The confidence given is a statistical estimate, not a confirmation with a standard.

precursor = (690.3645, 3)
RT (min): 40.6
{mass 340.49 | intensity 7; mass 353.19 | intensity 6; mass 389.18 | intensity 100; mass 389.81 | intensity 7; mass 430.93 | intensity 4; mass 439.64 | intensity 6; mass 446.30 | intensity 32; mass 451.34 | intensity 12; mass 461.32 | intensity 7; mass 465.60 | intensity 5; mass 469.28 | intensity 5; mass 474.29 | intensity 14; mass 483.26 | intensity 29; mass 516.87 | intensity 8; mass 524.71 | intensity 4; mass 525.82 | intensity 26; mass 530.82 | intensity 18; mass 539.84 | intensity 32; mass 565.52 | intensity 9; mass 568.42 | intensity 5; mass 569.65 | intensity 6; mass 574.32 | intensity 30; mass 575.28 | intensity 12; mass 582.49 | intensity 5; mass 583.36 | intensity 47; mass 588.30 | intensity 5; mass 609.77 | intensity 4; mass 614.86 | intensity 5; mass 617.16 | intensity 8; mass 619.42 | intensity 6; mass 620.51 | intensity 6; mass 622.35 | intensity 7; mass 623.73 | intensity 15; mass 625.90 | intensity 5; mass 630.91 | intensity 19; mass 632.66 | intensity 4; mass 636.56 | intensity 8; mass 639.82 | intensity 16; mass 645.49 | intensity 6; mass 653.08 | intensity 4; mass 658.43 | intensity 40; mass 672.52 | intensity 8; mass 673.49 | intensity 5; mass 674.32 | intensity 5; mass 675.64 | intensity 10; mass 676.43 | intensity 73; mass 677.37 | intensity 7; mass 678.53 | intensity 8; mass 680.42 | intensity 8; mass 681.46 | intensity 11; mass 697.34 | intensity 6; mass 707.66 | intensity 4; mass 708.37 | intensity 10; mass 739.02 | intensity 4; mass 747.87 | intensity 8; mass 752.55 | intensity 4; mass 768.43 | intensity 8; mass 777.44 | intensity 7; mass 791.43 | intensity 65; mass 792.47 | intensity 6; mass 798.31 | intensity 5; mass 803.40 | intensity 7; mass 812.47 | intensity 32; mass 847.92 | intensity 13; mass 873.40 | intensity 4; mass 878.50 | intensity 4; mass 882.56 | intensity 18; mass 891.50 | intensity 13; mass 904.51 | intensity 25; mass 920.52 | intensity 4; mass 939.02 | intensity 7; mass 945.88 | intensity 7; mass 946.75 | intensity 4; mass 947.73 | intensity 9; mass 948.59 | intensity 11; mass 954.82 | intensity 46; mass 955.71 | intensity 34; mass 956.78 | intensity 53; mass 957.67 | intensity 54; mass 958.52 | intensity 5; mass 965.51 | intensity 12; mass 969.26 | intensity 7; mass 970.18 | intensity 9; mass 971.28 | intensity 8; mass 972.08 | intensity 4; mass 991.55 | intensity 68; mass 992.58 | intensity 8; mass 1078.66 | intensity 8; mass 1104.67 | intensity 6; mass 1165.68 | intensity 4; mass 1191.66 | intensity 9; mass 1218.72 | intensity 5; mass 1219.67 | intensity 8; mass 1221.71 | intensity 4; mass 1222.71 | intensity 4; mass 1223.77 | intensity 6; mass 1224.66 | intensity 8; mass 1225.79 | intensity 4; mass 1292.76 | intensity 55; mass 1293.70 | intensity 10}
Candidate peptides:
1. (+304.21)-RGSGDTSISIDTEASIR: 99%
Modified residues: a TMTpro tag on the N-terminus; Chemical formula: C78[13C]7H146N24[15N]2O33; Calculated monoisotopic mass: 2068.0721 Da; Precursor error: -0.2 ppm; Share of listed intensity explained: 56%; Backbone bonds with an ion: 12 of 16; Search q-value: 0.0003; Neutral mass: 2068.072 Da; Residues whose order the peaks leave open: G2-D5, I16-R17
Peak labels:
  446.30 y4
  676.43 y6
  791.43 y7
  904.51 y8
  991.55 y9
  1104.67 y10
  1191.66 y11
  1292.76 y12
  461.32 b1
  777.44 b5
  389.18 b5++
  878.50 b6
  965.51 b7
  483.26 b7++
  1078.66 b8
  539.84 b8++
  1165.68 b9
  583.36 b9++
  639.82 b10++
  747.87 b12++
  812.47 b13++
  847.92 b14++
  891.50 b15++
  658.43 y6-H2O
  530.82 b8-H2O++
  574.32 b9-H2O++
  630.91 b10-H2O++
  882.56 b15-H2O++
  677.37 y6 M+1
  792.47 y7 M+1
  992.58 y9 M+1
  1293.70 y12 M+1

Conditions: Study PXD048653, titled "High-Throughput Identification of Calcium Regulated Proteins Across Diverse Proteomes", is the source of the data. Taxonomy: Homo sapiens. Sample conditions: strain: HEK293T; material: cell lysate, soluble fraction after heating; treatment: thermal gradient 42-62 °C (PISA); fraction: 3. Digestion was done with trypsin. MS instrument: Orbitrap Eclipse | fragmentation: CID. Fragment m/z values are accurate only to about 0.5.